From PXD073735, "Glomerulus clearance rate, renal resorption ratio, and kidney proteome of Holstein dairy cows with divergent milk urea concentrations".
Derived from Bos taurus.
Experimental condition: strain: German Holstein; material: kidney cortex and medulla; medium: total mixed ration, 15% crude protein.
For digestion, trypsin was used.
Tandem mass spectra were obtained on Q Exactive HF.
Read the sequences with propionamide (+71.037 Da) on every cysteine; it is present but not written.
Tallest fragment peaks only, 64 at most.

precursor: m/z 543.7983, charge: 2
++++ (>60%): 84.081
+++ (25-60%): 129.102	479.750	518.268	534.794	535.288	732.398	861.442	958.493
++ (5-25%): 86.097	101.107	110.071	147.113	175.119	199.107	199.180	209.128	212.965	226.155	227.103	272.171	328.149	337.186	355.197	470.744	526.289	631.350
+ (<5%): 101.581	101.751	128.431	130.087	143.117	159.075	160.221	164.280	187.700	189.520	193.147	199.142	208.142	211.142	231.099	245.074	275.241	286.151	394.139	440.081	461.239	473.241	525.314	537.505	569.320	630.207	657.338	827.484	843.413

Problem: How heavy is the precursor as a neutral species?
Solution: By the relation M = (m/z − 1.00728) × 2, M is 1085.582 Da.

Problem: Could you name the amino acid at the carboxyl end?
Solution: Arginine (R).

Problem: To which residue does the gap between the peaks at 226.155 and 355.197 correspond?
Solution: The difference is 129.042, which corresponds to glutamate (E), residue mass 129.043.

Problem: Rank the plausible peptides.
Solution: KPETLGANTR
Est. probability: 0.99

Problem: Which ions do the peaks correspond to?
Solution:
- 84.081: immonium K-NH3
- 86.097: immonium L/I
- 101.107: a(1)
- 175.119: y(1)
- 199.107: int PE-CO
- 208.142: b(2)-H2O
- 209.128: b(2)-NH3
- 226.155: b(2)
- 227.103: int PE
- 231.099: int ET
- 328.149: int PET
- 337.186: b(3)-H2O
- 355.197: b(3)
- 461.239: y(4)
- 470.744: y(9)-H2O^2+
- 479.750: y(9)^2+
- 518.268: y(5)
- 534.794: prec-H2O^2+
- 535.288: prec-NH3^2+
- 631.350: y(6)
- 732.398: y(7)
- 861.442: y(8)
- 958.493: y(9)

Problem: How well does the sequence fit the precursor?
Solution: m/z (calc) = 543.7987; error = -0.8 ppm.

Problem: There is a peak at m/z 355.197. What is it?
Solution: The m/z 355.197 peak is b(3), meaning the first 3 residues (KPE), charge 1+.